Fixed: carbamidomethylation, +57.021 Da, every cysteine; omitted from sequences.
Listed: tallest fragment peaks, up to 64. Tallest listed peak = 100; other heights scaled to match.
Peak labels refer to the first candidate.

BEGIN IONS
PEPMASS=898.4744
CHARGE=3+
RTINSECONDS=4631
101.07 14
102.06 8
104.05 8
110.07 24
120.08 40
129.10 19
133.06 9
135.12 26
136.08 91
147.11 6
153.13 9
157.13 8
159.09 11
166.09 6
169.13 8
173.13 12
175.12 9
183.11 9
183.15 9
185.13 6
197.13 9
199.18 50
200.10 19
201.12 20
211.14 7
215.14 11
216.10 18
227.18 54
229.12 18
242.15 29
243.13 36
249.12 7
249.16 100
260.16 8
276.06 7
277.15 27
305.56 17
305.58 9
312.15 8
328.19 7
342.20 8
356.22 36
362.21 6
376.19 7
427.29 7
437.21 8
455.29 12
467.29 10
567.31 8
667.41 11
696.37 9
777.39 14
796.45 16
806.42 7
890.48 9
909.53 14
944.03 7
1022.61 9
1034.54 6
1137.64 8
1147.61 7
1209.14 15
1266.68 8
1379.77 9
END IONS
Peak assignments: 102.06 [immonium E], 104.05 [immonium M], 135.12 [y1-H2O], 136.08 [immonium Y], 153.13 [y1], 249.16 [a2], 277.15 [b2], 328.19 [internal DVL], 342.20 [internal VLE], 356.22 [internal ILE], 467.29 [y4], 667.41 [y6], 796.45 [y7], 909.53 [y8], 944.03 [y16^2], 1022.61 [y9], 1137.64 [y10], 1209.14 [y21^2], 1266.68 [y11], 1379.77 [y12]
First choice: YITNTDVLEMK[Label:13C(6)]LEDILESINSIK[Label:13C(6)] (probable)
Modified residues: a heavy SILAC label on K11 and a heavy SILAC label on K23; Calculated monoisotopic mass: 2692.4284 Da; Intensity explained: 41%; Bond coverage: 11 of 22; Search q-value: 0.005; Protein match: Transmembrane emp24 domain-containing protein 5 (Tmed5, Q9CXE7); Organism: Mus musculus; Neutral mass: 2692.401 Da

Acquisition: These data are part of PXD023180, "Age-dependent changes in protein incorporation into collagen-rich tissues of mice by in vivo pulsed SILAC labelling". Sample source (organism): Mus musculus. The sample: treatment: pulsed SILAC heavy lysine diet. Digestion enzyme: trypsin. Method used for fragmentation: HCD.